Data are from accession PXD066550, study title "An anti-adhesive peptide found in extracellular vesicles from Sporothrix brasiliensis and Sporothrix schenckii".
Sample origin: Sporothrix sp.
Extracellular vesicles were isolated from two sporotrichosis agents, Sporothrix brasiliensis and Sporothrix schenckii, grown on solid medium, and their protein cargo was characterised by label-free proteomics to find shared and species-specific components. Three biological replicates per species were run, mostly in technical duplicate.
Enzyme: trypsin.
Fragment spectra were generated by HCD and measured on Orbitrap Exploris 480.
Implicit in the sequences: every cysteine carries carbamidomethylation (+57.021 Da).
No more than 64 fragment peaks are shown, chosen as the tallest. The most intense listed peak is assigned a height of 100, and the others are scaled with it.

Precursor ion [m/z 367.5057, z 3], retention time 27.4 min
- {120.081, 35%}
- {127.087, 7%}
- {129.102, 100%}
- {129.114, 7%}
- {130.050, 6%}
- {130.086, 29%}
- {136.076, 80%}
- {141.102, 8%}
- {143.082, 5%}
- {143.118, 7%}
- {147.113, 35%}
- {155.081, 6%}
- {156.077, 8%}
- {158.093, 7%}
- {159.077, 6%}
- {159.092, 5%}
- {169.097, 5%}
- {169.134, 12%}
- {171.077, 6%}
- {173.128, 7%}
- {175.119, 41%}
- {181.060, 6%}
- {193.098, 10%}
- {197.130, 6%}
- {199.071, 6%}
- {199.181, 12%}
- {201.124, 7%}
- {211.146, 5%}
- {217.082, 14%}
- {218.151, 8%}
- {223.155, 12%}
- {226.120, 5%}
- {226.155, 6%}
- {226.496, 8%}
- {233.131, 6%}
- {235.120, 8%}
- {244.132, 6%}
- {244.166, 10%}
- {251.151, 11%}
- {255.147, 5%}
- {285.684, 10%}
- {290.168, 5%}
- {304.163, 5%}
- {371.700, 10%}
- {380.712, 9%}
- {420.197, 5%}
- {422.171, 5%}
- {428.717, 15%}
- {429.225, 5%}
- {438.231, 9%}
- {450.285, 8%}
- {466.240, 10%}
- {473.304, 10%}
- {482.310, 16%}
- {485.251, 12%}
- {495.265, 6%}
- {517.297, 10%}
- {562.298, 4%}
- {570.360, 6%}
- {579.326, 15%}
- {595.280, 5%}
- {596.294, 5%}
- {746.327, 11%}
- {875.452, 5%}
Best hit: DEGGYEFKR [secure]
Mods: none
Formula: C48H69N13O17
Calculated mass: 1099.4934 Da
Precursor mass error: +1.7 ppm
Intensity explained: 31%
Backbone bonds with an ion: 5 of 8
Order not shown by the fragments: D1-E2, F7-K8
Assigned peaks:
ion	m/z
y1 +R	175.119
y3 +FK	450.285
y4 +E	579.326
y4++	290.168
y5++ +Y	371.700
y7++ +GG	428.717
y1-NH3	158.093
y4-NH3	562.298
a2	217.082
imm. F	120.081
imm. R	129.114
imm. Y	136.076